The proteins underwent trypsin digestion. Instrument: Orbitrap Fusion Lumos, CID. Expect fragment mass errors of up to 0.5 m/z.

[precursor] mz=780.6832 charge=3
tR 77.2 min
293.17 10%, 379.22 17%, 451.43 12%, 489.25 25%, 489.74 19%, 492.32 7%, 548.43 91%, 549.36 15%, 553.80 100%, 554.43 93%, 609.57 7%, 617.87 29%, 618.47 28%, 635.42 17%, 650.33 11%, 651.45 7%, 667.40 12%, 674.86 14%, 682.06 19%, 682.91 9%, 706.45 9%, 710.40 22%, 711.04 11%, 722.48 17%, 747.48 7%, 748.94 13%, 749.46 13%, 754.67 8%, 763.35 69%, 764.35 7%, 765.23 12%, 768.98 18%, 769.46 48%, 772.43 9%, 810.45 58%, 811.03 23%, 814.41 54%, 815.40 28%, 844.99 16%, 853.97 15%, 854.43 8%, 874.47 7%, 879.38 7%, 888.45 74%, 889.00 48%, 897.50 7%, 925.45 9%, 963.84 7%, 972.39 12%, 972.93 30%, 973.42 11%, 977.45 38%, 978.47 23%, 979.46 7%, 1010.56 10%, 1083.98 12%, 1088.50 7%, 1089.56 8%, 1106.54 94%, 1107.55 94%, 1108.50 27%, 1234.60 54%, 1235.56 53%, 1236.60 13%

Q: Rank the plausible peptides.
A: [+304.2071]-SDC[+57.0215]FYEQPDEDGTLGFR - confident, 99%

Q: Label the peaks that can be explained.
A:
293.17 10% unknown, 379.22 17% y3, 451.43 12% unknown, 489.25 25% b2-H2O or b5++, 489.74 19% unknown, 492.32 7% y4, 548.43 91% unknown, 549.36 15% unknown, 553.80 100% y10++, 554.43 93% unknown, 609.57 7% unknown, 617.87 29% y11++, 618.47 28% unknown, 635.42 17% unknown, 650.33 11% y6, 651.45 7% unknown, 667.40 12% b3, 674.86 14% unknown, 682.06 19% unknown, 682.91 9% unknown, 706.45 9% unknown, 710.40 22% unknown, 711.04 11% unknown, 722.48 17% unknown, 747.48 7% y7-H2O, 748.94 13% unknown, 749.46 13% unknown, 754.67 8% unknown, 763.35 69% unknown, 764.35 7% unknown, 765.23 12% unknown, 768.98 18% unknown, 769.46 48% unknown, 772.43 9% unknown, 810.45 58% unknown, 811.03 23% unknown, 814.41 54% b4, 815.40 28% b4 isotope, 844.99 16% unknown, 853.97 15% unknown, 854.43 8% unknown, 874.47 7% b12++, 879.38 7% unknown, 888.45 74% unknown, 889.00 48% unknown, 897.50 7% unknown, 925.45 9% unknown, 963.84 7% unknown, 972.39 12% unknown, 972.93 30% unknown, 973.42 11% unknown, 977.45 38% b5, 978.47 23% b5 isotope, 979.46 7% unknown, 1010.56 10% unknown, 1083.98 12% unknown, 1088.50 7% unknown, 1089.56 8% unknown, 1106.54 94% y10 or b6, 1107.55 94% unknown, 1108.50 27% unknown, 1234.60 54% y11 or b7, 1235.56 53% unknown, 1236.60 13% unknown

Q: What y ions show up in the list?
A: y3, y4, y6, y10 and y11.